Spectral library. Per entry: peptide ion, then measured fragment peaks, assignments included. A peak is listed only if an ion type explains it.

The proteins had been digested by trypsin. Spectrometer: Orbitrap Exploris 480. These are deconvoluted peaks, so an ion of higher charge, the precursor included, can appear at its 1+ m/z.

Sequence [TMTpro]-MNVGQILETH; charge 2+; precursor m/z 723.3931
110.071  887 immonium H, 156.076  999 y1, 239.113  138 y2-H2O
257.124  572 y2, 305.213  358 intact tag, 386.166  106 y3
436.254  128 b1, 550.296  264 b2, 621.368  78 a3
649.364  290 b3, 706.384  237 b4, 806.453  105 a5
834.443  827 b5, 947.529  240 b6
ID confidence: 0.99

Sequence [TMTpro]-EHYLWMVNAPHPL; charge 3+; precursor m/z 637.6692
110.071  440 immonium H, 136.075  733 immonium Y, 159.091  223 immonium W
186.087  15 internal NA, 207.124  92 internal PH-CO, 229.154  224 y2
235.118  225 internal PH, 305.213  119 intact tag, 306.155  25 internal APH
345.157  18 internal MVN, 406.260  28 a1, 420.198  42 internal NAPH
434.256  304 b1, 463.265  88 y4, 543.320  70 a2
571.314  999 b2, 648.349  28 y6, 706.384  47 a3
734.377  466 b3, 747.414  53 y7, 819.465  73 a4
847.459  171 b4, 878.452  52 y8, 1005.546  80 a5
1033.539  169 b5, 1164.581  100 b6
ID confidence: 0.99

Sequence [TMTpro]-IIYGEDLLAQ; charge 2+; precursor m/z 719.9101
136.075  251 immonium Y, 147.076  397 y1, 201.086  125 y2-NH3
201.123  64 internal DL-CO, 218.113  257 y2, 229.120  74 internal DL
305.214  115 intact tag, 418.297  258 b1, 531.382  272 b2
694.444  116 b3, 751.464  144 b4, 995.535  999 b6
1108.619  148 b7
ID confidence: 0.99